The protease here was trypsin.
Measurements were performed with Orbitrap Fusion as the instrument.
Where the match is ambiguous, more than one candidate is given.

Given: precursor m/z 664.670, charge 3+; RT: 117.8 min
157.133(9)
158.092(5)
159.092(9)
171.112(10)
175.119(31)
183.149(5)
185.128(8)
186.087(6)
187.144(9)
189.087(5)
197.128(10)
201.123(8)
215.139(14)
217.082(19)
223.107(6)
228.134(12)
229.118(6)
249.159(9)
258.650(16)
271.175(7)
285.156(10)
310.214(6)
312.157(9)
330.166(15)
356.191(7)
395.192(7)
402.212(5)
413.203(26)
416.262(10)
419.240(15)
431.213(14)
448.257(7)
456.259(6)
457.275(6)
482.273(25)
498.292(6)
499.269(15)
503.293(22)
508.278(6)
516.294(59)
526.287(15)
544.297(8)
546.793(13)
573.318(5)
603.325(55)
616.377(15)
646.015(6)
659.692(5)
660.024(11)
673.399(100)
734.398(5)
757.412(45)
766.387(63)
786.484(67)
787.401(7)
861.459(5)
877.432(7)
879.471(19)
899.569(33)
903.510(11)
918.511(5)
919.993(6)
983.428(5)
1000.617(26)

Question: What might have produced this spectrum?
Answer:
1. GLNAQWTDGGLLYSPPFR	99%

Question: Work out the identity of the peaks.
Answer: 158.092 y1-NH3, 159.092 imm W, 171.112 b2, 175.119 y1, 228.134 GGL internal, 258.650 y4++, 285.156 b3, 356.191 b4, 402.212 y3-NH3, 419.240 y3, 499.269 y4-NH3, 516.294 y4, 603.325 y5, 766.387 y6, 861.459 y7-H2O, 879.471 y7, 983.428 b10-NH3

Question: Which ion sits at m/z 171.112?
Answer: The signal at m/z 171.112 is annotated b2: the first 2 residues (GL), charge 1+.

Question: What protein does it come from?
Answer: Glutamate/glutamine/aspartate/asparagine ABC transporter, periplasmic substrate-binding protein (SPO0519, Q5LW24, Ruegeria pomeroyi), residues 363 to 380.

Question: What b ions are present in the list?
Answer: b2, b3 and b4.